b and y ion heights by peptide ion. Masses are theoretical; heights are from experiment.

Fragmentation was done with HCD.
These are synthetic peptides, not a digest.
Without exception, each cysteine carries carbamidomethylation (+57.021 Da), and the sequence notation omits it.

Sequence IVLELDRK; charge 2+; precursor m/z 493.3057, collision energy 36
147.1128=200 (y1)
213.1598=3701 (b2)
303.2139=1999 (y2)
326.2438=200 (b3)
387.2294=900 (y6²⁺)
418.2408=600 (y3)
436.7636=200 (y7²⁺)
531.3250=2800 (y4)
660.3675=4099 (y5)
773.4516=9999 (y6)
872.5200=2099 (y7)

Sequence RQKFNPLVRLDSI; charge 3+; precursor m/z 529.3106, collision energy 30
132.1019=2400 (y1)
219.1339=1999 (y2)
280.6688=1000 (b4²⁺)
285.1670=900 (b2)
337.6903=1999 (b5²⁺)
386.2166=2199 (b6²⁺)
413.2619=1200 (b3)
442.7587=3501 (b7²⁺)
456.7793=7499 (y8²⁺)
492.2929=1500 (b8²⁺)
513.8007=300 (y9²⁺)
560.3303=2500 (b4)
570.3434=500 (b9²⁺)
603.3461=1999 (y5)
626.8855=200 (b10²⁺)
674.3733=5297 (b5)
684.3989=3300 (b11²⁺)
702.4145=9999 (y6)
727.9150=3501 (b12²⁺)
815.4985=3000 (y7)
912.5513=7201 (y8)
1026.5942=600 (y9)
1173.6626=100 (y10)

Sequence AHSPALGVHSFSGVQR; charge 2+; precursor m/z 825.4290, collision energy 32
175.1190=1100 (y1)
209.1033=9901 (b2)
296.1353=8300 (b3)
303.1775=300 (y2)
459.2330=600 (y8²⁺)
464.2252=900 (b5)
537.2780=600 (y10²⁺)
546.2994=800 (y5)
577.3093=900 (b6)
593.8200=1400 (y11²⁺)
629.3386=700 (y12²⁺)
634.3307=600 (b7)
677.8649=7797 (y13²⁺)
693.3679=1100 (y6)
721.3810=6699 (y14²⁺)
733.3992=700 (b8)
780.3999=3000 (y7)
789.9104=900 (y15²⁺)
870.4581=400 (b9)
917.4588=5497 (y8)
957.4901=100 (b10)
1016.5272=1200 (y9)
1073.5487=5898 (y10)
1186.6327=1600 (y11)
1248.6119=200 (b13)
1257.6698=1000 (y12)
1354.7227=9999 (y13)
1441.7546=3501 (y14)

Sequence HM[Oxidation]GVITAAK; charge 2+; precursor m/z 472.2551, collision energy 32
147.1128=9999 (y1)
218.1499=4499 (y2)
221.0994=3999 (b4²⁺)
285.1016=2800 (b2)
289.1870=2199 (y3)
390.2347=1999 (y4)
403.7257=600 (y8²⁺)
441.1915=1200 (b4)
503.3188=1100 (y5)
554.2755=1600 (b5)
655.3232=1500 (b6)
659.4086=6401 (y7)
726.3604=2400 (b7)
797.3975=1300 (b8)
806.4440=2700 (y8)

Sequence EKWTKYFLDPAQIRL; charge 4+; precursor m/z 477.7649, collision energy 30
132.1019=1300 (y1)
201.1472=200 (y3²⁺)
225.1271=100 (b5³⁺)
258.1448=400 (b2)
265.1765=100 (y4²⁺)
288.2030=1600 (y2)
349.2214=900 (y6²⁺)
401.2871=4099 (y3)
444.2242=500 (b3)
492.2529=200 (b7²⁺)
529.3456=9999 (y4)
545.2719=200 (b4)
548.7949=500 (b8²⁺)
600.3828=1500 (y5)
606.3084=4299 (b9²⁺)
654.8348=300 (b10²⁺)
690.3533=200 (b11²⁺)
697.4355=500 (y6)
836.4301=200 (b6)
983.4985=200 (b7)
1096.5826=200 (b8)
1211.6095=200 (b9)

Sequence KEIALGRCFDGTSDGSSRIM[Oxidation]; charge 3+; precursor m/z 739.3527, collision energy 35
166.0532=9599 (y1)
258.1448=5200 (b2)
279.1373=1600 (y2)
371.2289=3601 (b3)
442.2660=1999 (b4)
522.2704=1600 (y4)
555.3501=800 (b5)
595.8030=1600 (b10²⁺)
609.3025=800 (y5)
666.3239=9999 (y6)
718.3536=2800 (b13²⁺)
775.8670=1200 (b14²⁺)
781.3509=1999 (y7)
802.8432=800 (y14²⁺)
804.3777=3200 (b15²⁺)
831.3539=3601 (y15²⁺)
868.3829=3200 (y8)
887.8960=4399 (y16²⁺)
891.4098=9999 (b17²⁺)
923.4146=7997 (y17²⁺)
979.9566=8798 (y18²⁺)
1026.4520=4799 (y10)
1044.4779=6000 (y19²⁺)
1190.5986=800 (b10)

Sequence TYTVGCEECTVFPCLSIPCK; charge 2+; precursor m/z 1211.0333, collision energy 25
404.1962=9999 (y3)
517.2803=700 (y4)
522.2559=700 (b5)
604.3123=1200 (y5)
940.3717=900 (b8)
974.4798=8398 (y8)
1028.4540=600 (y17²⁺)
1078.9778=1000 (y18²⁺)
1121.5482=4499 (y9)
1220.6166=800 (y10)
1300.5184=1000 (b11)
1321.6643=1800 (y11)
1447.5868=1300 (b12)
1481.6949=1300 (y12)
1610.7375=1000 (y13)
1739.7802=1100 (y14)
1956.8323=1400 (y16)